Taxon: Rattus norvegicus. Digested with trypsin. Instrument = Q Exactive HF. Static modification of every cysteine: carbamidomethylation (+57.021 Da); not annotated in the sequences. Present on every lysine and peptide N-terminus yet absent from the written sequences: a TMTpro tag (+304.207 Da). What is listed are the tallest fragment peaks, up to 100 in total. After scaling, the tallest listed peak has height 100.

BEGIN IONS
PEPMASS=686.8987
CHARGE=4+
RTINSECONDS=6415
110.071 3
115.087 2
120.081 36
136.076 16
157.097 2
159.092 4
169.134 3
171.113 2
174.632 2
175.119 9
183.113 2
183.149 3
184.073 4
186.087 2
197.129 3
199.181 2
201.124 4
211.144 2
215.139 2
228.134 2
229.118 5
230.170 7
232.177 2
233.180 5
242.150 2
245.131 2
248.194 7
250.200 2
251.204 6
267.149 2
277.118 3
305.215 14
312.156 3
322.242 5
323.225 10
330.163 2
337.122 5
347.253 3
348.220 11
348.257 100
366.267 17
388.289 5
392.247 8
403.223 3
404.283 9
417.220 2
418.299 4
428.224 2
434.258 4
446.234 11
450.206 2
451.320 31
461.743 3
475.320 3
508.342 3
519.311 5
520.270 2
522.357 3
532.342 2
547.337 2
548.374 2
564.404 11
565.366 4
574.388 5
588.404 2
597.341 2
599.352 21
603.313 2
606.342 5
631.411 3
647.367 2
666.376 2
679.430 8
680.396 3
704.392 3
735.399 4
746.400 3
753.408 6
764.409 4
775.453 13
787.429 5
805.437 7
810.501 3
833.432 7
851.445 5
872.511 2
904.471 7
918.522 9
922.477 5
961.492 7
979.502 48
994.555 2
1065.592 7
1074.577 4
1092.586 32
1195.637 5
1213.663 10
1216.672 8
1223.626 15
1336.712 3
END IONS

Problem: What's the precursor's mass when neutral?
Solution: 2743.566 Da, calculated as (m/z − 1.00728) × 4.

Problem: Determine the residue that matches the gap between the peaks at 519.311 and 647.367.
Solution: The gap comes to 128.056. The residue that fits is glutamine (Q), residue mass 128.059.

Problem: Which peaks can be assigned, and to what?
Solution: 451.320: y1 +K; 564.404: y2 +I; 679.430: y3 +D; 404.283: b1 +V; 519.311: b2 +D; 647.367: b3 +Q; 704.392: b4 +G; 805.437: b5 +T; 918.522: b6 +L; 1065.592: b7 +F; 597.341: y8-H2O 2+; 787.429: b5-H2O; 120.081: immonium F; 136.076: immonium Y; 305.215: cleaved tag

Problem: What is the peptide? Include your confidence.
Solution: VDQGTLFELILAANYLDIK (prob. 99%)

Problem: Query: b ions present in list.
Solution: b1, b2, b3, b4, b5, b6 and b7.